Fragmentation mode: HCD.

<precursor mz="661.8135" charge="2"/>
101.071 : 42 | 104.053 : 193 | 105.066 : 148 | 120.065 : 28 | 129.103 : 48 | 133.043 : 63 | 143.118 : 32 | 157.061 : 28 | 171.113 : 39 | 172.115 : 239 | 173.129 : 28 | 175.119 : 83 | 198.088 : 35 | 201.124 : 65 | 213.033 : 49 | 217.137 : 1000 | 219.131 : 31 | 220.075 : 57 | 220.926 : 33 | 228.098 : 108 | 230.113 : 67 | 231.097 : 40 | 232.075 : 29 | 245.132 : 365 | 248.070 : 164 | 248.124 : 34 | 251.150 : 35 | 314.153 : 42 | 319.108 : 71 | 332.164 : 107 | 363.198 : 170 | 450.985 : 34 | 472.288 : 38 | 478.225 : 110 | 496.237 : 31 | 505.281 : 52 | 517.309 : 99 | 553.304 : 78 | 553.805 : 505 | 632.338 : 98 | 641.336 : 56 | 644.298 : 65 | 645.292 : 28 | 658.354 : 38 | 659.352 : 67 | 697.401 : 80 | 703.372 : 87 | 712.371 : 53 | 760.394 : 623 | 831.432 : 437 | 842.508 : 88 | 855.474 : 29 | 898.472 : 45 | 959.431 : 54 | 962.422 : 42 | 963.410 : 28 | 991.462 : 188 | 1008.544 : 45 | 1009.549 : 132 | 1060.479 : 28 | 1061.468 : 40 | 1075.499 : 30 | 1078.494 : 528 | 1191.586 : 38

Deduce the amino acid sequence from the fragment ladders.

Converting the precursor at m/z 661.8135 (2+) to neutral mass gives 1321.612 Da.

The y ladder begins at 19.018 (water plus a proton) and is read from the C-terminus:
y1 120.065: +101.047 = T
y2 248.124: +128.059 = Q
y4 517.309: +269.185 = a gap that fits L/I + R (order open)
y5 632.338: +115.029 = D
y6 703.372: +71.034 = A
y7 760.394: +57.022 = G
y8 831.432: +71.038 = A
y9 991.462: +160.030 = C(+57.02)
y10 1078.494: +87.032 = S
y11 1191.586: +113.092 = L/I
Gap between the last y ion and the whole peptide (MH+): 131.03 = M

Take a proton (1.007) as the start and read the b series from the N-terminus:
b2 245.132: +244.125 = a gap that fits F + P, or L/I + M (order open)
b3 332.164: +87.032 = S
b(n) 962.422: +630.258 = an unresolved gap
b(n) 1075.499: +113.077 = L/I
What is left from the last b ion to MH+ less water: 229.11 = a gap that fits Q + T (order open)

Joining the ladders at b 962.422 and y 517.309: 156.10 = R

The matched peptide reads MLSC(cam)AGADRLQT and has a calculated mass of 1321.612 Da. The mass differences alone cannot distinguish L from I.

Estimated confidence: firm, 99%
Assignments: 101.07 (imm. Q); 104.05 (imm. M); 120.07 (y1); 133.04 (imm. C(cam)); 173.13 (LS-28 internal); 201.12 (LS internal); 217.14 (a2); 220.08 (SC(cam)-28 internal); 230.11 (y2-18); 231.10 (y2-17); 232.08 (C(cam)A internal); 245.13 (b2); 248.07 (SC(cam) internal); 248.12 (y2); 314.15 (b3-18); 319.11 (SC(cam)A internal); 332.16 (b3); 496.24 (y9^2); 517.31 (y4); 632.34 (y5); 703.37 (y6); 760.39 (y7); 831.43 (y8); 962.42 (b9); 991.46 (y9); 1060.48 (y10-18); 1061.47 (y10-17); 1075.50 (b10); 1078.49 (y10); 1191.59 (y11)